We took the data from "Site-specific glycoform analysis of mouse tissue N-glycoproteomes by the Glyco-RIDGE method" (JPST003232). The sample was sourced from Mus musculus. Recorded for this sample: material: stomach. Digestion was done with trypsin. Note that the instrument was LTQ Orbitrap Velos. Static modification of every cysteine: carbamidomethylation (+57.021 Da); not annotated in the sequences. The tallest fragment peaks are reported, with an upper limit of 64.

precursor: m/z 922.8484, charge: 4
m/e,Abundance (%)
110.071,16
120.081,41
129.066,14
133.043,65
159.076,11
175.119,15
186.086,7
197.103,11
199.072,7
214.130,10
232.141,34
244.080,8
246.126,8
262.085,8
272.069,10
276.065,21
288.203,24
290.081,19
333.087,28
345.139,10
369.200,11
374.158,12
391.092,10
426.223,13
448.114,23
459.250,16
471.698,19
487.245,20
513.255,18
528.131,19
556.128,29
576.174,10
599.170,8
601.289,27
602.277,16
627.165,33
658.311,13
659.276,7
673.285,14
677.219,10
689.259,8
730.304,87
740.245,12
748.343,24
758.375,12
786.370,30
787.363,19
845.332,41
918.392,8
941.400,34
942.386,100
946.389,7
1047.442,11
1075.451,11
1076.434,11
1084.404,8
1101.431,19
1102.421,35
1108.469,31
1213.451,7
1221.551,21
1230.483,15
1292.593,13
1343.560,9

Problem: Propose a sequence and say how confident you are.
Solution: GRCLNGQCECDDGFTGADCGDLQCPN(+0.98)GCSGHGR
Reliability: secure

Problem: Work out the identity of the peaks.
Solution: 175.119 is y1 | 232.141 is y2 | 369.200 is y3 | 426.223 is y4 | 513.255 is y5 | 673.285 is y6 | 730.304 is y7 | 845.332 is y8 | 942.386 is y9 | 471.698 is y9++ | 1102.421 is y10 | 1230.483 is y11 | 1343.560 is y12 | 214.130 is b2 | 374.158 is b3 | 487.245 is b4 | 601.289 is b5 | 658.311 is b6 | 786.370 is b7 | 946.389 is b8 | 1075.451 is b9 | 1084.404 is y10-H2O | 1213.451 is y11-NH3 | 197.103 is b2-NH3 | 459.250 is a4 | 758.375 is a7 | 1047.442 is a9 | 129.066 is internal-GA | 159.076 is internal-TG | 186.086 is internal-GQ | 262.085 is internal-CE-CO | 272.069 is internal-CE-H2O | 276.065 is internal-CD | 290.081 is internal-CE | 333.087 is internal-DCG | 345.139 is internal-TGAD | 391.092 is internal-CDD | 448.114 is internal-CDDG | 110.071 is immonium H | 120.081 is immonium F | 133.043 is immonium C(cam)

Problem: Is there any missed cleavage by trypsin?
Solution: After R2; 1 in total.

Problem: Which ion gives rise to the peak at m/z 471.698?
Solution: The m/z 471.698 peak is y9++, meaning the last 9 residues (PNGCSGHGR), charge 2+.

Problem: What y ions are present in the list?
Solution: y1, y2, y3, y4, y5, y6, y7, y8, y9, y10, y11 and y12.